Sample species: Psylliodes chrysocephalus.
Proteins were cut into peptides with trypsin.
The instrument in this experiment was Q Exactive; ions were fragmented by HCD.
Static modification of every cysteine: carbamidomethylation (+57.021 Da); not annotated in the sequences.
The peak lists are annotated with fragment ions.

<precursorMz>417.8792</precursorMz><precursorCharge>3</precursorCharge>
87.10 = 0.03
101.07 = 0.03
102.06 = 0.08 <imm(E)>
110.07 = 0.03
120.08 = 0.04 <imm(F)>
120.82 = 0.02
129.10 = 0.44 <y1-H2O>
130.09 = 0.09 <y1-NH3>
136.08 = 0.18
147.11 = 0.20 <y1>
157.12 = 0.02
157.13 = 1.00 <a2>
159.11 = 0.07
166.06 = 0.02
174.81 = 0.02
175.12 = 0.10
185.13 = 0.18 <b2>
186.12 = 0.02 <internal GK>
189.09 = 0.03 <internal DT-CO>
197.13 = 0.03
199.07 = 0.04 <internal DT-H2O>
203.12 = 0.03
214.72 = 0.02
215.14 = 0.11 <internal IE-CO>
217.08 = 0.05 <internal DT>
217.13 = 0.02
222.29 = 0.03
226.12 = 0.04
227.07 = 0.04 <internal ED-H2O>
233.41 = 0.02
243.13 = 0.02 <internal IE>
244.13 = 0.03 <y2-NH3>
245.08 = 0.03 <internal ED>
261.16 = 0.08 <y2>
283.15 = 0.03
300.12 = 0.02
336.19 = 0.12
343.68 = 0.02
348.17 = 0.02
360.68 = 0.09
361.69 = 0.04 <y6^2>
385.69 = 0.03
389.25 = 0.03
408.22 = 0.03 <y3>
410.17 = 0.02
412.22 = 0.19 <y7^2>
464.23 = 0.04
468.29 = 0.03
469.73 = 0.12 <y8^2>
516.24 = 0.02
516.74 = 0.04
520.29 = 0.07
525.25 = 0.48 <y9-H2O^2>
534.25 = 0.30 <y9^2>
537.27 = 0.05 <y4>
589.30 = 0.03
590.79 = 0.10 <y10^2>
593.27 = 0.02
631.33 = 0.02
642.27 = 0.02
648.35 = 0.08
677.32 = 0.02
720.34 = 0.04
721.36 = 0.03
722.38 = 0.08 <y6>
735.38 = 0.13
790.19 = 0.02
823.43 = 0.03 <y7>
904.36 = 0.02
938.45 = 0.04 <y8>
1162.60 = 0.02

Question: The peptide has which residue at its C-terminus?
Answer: Lysine, i.e. K.

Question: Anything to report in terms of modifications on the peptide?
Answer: No, nothing to report.

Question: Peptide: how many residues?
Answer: 11 residues long.

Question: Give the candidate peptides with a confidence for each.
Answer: AIEDTGKEFNK (99%)

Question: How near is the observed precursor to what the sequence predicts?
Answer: That is an error of +1.2 ppm, since the calculated m/z is 417.8787.

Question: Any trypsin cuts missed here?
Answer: Total missed: 1 (after K7).

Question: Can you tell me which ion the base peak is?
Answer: m/z 157.13 is a2: the first 2 residues (AI), charge 1+, minus CO.